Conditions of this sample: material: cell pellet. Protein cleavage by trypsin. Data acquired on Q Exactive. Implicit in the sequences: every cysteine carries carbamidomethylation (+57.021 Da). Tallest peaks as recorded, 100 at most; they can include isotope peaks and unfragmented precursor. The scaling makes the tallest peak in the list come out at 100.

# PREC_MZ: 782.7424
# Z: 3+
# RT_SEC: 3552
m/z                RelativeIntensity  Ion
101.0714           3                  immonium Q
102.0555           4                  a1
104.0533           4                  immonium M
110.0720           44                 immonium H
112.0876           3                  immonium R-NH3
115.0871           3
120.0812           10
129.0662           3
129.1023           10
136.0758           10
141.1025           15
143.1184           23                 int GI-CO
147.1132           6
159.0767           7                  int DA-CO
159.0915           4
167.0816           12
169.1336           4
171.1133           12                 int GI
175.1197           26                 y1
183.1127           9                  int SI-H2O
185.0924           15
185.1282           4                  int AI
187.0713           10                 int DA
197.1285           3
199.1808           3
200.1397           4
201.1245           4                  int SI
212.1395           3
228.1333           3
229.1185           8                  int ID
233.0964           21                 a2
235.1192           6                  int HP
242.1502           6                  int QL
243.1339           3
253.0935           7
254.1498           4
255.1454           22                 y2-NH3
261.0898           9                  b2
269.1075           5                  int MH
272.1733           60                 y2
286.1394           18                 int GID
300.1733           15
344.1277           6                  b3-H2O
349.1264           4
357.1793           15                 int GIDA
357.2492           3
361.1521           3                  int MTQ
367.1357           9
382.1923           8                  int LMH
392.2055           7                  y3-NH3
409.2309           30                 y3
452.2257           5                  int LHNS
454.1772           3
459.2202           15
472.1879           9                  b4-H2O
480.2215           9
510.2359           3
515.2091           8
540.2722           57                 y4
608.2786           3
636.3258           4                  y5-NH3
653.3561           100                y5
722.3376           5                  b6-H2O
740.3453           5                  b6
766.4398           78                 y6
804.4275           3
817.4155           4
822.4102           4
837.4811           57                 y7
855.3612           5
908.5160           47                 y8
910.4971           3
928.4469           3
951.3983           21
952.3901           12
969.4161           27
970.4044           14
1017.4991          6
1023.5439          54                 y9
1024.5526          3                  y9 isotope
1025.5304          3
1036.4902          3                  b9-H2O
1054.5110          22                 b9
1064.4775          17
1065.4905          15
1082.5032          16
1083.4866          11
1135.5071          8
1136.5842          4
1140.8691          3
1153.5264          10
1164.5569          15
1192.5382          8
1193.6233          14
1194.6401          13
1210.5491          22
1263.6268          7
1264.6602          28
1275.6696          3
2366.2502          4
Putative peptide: EMTQLHNSIVGIDAAILMHPR - very high
Modified residues: none
Elemental formula: C101H168N30O30S2
Precursor mass error: +3.0 ppm
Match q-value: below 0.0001
Protein match: Glycine--tRNA ligase (glyQS, A0AA87NR43)
Observed mass: 2345.205 Da
Residues whose order the peaks leave open: E1-M2, T3-H6, N7-I9, V10-I12